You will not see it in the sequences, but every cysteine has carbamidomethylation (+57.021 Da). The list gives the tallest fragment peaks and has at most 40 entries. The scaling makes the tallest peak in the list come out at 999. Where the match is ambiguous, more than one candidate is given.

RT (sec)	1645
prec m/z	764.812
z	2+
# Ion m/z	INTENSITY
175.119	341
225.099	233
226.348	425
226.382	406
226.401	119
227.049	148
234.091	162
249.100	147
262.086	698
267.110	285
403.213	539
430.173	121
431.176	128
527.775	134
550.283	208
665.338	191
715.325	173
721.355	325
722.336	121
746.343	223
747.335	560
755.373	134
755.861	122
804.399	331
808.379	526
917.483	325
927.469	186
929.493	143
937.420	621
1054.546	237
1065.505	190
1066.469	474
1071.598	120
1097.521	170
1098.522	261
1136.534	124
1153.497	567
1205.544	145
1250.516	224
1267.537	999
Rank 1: TCNSEESGNFPMR, probability 99%
Molecular formula: C60H93N19O24S2
Calculated monoisotopic mass: 1527.6082 Da
Explained intensity: 46%
Backbone bonds with an ion: 8 of 12
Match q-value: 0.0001
Species: Homo sapiens
Measured neutral mass: 1527.609 Da
Assignments: 175.119 y1; 403.213 y3; 550.283 y4; 808.379 y7; 937.420 y8; 1066.469 y9; 1153.497 y10; 1267.537 y11; 262.086 b2; 1250.516 y11-NH3; 234.091 a2

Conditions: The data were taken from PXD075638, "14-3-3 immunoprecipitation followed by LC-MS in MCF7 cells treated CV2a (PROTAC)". Taxon: Homo sapiens. Sample details: strain: MCF7; material: cells; extract: pan-14-3-3 immunoprecipitation. The proteins were cleaved with trypsin. Spectra were acquired by HCD fragmentation; the instrument was Orbitrap Exploris 480.